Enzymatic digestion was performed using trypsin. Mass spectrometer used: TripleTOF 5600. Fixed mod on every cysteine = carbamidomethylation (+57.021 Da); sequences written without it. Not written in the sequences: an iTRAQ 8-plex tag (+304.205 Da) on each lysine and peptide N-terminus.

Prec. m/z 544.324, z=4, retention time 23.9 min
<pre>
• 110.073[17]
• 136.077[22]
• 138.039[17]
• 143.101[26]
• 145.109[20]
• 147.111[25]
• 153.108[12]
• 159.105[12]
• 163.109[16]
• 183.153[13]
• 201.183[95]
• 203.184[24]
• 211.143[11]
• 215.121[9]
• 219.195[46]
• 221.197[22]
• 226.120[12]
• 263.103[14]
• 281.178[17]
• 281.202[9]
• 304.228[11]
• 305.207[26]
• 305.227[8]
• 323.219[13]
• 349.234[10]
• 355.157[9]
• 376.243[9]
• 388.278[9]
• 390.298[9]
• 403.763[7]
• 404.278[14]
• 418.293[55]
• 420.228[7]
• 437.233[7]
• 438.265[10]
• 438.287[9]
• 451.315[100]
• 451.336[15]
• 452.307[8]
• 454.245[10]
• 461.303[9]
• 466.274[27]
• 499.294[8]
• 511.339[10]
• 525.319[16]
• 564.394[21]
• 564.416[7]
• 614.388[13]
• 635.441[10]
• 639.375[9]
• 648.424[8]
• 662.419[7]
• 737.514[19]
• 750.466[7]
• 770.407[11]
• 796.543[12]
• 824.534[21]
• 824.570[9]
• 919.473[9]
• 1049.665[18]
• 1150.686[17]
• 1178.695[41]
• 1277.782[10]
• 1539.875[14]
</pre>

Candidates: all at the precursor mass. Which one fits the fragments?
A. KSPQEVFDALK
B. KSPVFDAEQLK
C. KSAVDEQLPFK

KSPQEVFDALK, listed as A. Matching the b and y ions to the spectrum gives 12 for A, 5 for B and 3 for C.

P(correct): 0.99
Assignments: y(1) at 451.315, b(3)(2+) at 461.303, y(2) at 564.394, y(3) at 635.441, b(6)(2+) at 639.375, b(1) at 737.514, y(4) at 750.466, a(2) at 796.543, b(2) at 824.534, b(4) at 1049.665, b(5) at 1178.695, b(6) at 1277.782, b(8) at 1539.875